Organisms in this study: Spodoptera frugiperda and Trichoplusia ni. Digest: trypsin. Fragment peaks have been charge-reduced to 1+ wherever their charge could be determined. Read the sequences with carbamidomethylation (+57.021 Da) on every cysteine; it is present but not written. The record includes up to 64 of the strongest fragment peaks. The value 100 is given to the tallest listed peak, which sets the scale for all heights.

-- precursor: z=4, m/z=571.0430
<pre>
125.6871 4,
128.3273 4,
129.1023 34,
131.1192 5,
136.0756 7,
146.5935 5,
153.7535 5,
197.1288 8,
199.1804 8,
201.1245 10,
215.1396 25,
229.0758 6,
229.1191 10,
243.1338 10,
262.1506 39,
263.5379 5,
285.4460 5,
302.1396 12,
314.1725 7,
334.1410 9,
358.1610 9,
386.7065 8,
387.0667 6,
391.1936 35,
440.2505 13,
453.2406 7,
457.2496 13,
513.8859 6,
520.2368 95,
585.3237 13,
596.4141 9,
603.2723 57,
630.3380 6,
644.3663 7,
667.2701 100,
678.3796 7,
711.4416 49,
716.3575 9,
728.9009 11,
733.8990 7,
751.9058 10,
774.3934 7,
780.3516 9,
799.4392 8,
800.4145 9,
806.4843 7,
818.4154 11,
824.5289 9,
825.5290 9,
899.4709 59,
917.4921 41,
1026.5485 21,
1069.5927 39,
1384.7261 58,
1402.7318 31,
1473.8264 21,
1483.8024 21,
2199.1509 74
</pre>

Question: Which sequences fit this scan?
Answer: ELNHPNIVKLEDVLM(ox)EESR [confident, 99%]

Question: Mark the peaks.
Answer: 667.2701 y5 | 520.2368 y4 | 899.4709 b8-H2O | 1384.7261 b12-H2O | 603.2723 y5-CH4SO | 917.4921 b8 | 262.1506 y2 | 391.1936 y3 | 1402.7318 b12 | 215.1396 a2 | 1483.8024 b13-H2O | 302.1396 y5-CH4SO(2+) | 818.4154 b7 | 243.1338 b2 | 358.1610 internal LED | 334.1410 y5(2+) | 716.3575 y6-CH4SO | 780.3516 y6 | 799.4392 b14-NH3(2+)

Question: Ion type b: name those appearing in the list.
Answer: b2, b7, b8 and b12.

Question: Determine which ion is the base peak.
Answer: For m/z 667.2701, the assignment is y5: the last 5 residues (MEESR), charge 1+.

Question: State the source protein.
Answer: Cyclin-dependent kinase 1 (LOC118275207, A0A9R0DD62, Spodoptera frugiperda), residues 57 to 75 (shared; other genes: 1).

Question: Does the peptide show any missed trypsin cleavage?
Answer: 1, on the C-terminal side of K9.